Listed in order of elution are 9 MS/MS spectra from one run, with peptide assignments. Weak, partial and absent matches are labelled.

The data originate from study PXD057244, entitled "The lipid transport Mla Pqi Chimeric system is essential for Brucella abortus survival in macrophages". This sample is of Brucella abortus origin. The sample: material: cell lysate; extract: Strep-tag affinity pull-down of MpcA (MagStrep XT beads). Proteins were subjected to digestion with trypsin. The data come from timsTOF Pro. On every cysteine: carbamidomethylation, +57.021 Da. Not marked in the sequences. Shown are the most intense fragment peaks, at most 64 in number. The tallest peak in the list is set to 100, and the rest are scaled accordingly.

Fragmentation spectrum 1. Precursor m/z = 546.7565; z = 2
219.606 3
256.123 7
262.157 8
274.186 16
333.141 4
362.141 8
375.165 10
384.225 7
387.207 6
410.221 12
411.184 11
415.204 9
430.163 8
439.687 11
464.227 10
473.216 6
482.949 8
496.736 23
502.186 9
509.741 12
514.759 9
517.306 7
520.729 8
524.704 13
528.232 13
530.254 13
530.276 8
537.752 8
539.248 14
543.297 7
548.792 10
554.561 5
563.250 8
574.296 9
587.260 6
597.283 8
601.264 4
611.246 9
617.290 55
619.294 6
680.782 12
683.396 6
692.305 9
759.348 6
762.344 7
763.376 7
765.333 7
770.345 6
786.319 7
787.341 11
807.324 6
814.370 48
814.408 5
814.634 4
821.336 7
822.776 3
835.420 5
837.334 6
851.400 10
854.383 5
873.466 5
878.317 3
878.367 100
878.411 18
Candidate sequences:
  TLGGM(ox)SPEER - 90%
Peak labels:
- 439.687: y8++
- 530.254: y4
- 537.752: p-H2O++
- 563.250: b6
- 617.290: y5
- 814.370: y8-CH4SO
- 821.336: y7
- 854.383: b9-CH4SO
- 878.367: y8

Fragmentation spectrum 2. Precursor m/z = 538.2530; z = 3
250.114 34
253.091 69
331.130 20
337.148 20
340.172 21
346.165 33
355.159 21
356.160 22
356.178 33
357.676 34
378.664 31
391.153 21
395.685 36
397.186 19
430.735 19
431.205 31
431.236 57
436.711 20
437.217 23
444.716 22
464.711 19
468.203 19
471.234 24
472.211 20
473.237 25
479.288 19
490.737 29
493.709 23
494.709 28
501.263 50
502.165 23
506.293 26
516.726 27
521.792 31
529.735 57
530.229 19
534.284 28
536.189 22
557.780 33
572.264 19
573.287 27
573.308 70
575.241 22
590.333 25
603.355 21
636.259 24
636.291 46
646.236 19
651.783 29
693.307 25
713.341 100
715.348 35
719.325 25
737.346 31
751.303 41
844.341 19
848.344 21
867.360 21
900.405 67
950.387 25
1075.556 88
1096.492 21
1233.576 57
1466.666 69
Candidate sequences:
  FVDHHTYPDPEQK - 90%
Peak labels:
- 250.114: b4++
- 337.148: int. PEQ-H2O
- 355.159: int. PEQ
- 501.263: y4
- 636.291: b5
- 713.341: y6
- 719.325: b6-H2O
- 737.346: b6
- 900.405: b7
- 1096.492: y9-H2O
- 1233.576: y10-H2O

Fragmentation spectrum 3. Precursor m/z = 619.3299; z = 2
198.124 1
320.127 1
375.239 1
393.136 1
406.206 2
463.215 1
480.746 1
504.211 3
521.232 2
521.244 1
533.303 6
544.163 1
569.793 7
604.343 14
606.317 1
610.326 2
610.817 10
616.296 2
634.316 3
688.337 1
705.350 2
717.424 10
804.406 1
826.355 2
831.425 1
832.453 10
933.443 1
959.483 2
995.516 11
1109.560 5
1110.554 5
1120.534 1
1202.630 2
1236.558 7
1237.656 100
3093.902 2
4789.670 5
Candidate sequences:
  TQYGALAARMR - 90%
Peak labels:
- 504.211: b5-NH3
- 521.232: b5
- 533.303: y4
- 604.343: y5
- 610.326: p-H2O++
- 610.817: p-NH3++
- 634.316: b6
- 688.337: b7-NH3
- 705.350: b7
- 717.424: y6
- 1237.656: p

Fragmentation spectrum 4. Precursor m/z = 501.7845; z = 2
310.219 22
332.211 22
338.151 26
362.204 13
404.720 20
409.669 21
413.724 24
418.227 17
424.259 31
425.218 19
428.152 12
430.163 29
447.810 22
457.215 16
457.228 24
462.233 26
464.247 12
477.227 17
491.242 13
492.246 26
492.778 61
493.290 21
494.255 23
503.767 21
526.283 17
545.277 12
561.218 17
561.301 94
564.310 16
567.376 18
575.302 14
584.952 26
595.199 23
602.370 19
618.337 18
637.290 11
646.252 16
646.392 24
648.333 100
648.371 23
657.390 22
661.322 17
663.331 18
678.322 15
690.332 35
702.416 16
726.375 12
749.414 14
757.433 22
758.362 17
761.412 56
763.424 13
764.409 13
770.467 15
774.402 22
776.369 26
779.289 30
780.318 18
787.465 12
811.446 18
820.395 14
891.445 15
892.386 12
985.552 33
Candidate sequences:
  QLISPTSTR - 99%
Peak labels:
- 424.259: b4-H2O
- 464.247: y4
- 492.778: p-H2O++
- 561.301: y5
- 648.333: y6
- 761.412: y7

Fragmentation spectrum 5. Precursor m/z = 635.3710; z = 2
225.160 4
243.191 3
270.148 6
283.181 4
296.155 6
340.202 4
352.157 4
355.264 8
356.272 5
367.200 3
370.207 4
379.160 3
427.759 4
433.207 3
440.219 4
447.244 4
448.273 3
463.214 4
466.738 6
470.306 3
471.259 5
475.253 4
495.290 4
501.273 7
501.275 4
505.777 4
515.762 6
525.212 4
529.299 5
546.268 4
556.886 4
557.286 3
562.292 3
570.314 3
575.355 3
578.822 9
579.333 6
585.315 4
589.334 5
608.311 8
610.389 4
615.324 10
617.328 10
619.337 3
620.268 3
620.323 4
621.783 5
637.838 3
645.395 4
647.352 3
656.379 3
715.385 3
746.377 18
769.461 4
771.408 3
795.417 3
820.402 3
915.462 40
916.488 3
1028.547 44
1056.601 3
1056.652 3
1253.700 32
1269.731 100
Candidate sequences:
  LKINSVNPGATR - 90%
Peak labels:
- 225.160: b2-NH3
- 355.264: b3
- 501.275: y5
- 505.777: y10-H2O++
- 570.314: y11-NH3++
- 578.822: y11++
- 615.324: y6
- 769.461: b7
- 915.462: y9
- 1028.547: y10
- 1269.731: p

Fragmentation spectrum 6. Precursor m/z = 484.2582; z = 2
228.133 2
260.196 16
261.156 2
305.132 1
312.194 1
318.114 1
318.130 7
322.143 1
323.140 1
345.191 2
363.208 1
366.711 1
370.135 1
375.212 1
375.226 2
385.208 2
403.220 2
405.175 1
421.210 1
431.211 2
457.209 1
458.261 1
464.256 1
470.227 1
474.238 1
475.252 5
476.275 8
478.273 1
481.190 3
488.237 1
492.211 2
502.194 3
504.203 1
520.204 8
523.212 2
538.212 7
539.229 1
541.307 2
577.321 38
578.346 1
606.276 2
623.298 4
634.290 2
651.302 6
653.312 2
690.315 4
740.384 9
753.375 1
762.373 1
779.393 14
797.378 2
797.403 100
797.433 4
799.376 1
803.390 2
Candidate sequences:
  GLGYTTDIK - 99%
Peak labels:
- 228.133: b3
- 260.196: y2
- 318.130: int. TTD
- 322.143: int. GYT
- 375.226: y3
- 458.261: y4-H2O
- 474.238: b5-H2O
- 475.252: p-H2O++
- 476.275: y4
- 577.321: y5
- 690.315: b7-H2O
- 740.384: y6
- 779.393: y7-H2O
- 797.403: y7
- 803.390: b8-H2O

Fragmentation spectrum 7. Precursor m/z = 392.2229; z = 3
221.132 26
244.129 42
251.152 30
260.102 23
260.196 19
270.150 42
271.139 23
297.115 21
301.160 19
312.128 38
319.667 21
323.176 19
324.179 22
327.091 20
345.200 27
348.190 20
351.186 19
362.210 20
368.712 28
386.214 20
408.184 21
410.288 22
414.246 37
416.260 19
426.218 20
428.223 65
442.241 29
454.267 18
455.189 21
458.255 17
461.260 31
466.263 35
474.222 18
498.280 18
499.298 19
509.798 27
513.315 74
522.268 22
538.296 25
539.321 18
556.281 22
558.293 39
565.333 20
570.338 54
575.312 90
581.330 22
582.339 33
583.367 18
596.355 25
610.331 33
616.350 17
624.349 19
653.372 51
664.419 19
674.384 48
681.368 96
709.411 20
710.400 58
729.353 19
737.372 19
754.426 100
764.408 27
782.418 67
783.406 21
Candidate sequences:
  VGDRLPAATFK - 50%
Peak labels:
- 244.129: a3
- 386.214: p-H2O+++
- 428.223: b4
- 466.263: y4
- 538.296: y10++
- 616.350: y6-H2O
- 709.411: b7

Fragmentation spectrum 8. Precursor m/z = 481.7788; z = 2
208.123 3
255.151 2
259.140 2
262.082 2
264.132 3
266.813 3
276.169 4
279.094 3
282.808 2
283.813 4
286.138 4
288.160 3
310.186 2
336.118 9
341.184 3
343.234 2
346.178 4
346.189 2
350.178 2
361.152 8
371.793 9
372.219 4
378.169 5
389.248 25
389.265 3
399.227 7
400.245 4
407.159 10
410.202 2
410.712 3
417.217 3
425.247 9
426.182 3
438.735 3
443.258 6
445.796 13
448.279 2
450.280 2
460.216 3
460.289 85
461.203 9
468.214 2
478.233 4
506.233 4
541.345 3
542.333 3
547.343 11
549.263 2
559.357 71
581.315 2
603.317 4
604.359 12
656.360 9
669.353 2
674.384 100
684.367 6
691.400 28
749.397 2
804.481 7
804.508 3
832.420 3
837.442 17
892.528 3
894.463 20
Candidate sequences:
  ASLSGVTLSK - 99%
Peak labels:
- 341.184: b4-H2O
- 448.279: y4
- 547.343: y5
- 604.359: y6
- 674.384: y7-NH3
- 691.400: y7
- 804.481: y8

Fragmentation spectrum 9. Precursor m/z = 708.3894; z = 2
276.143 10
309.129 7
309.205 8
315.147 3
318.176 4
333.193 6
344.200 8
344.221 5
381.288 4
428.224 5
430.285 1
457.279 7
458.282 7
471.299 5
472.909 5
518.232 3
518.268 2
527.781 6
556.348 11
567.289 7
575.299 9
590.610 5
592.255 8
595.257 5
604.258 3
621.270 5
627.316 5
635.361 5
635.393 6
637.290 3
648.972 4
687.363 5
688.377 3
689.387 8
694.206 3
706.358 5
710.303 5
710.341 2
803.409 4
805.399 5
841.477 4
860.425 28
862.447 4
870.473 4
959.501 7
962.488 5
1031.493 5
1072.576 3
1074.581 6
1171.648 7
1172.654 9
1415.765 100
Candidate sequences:
  FPVLVGDIGGTNAR - 99%
Peak labels:
- 344.200: b3
- 457.279: b4
- 518.268: y5
- 527.781: y11-H2O++
- 556.348: b5
- 575.299: y6
- 688.377: y7
- 803.409: y8
- 841.477: b8
- 860.425: y9
- 959.501: y10
- 1072.576: y11
- 1171.648: y12
- 1172.654: y12 isotope
- 1415.765: p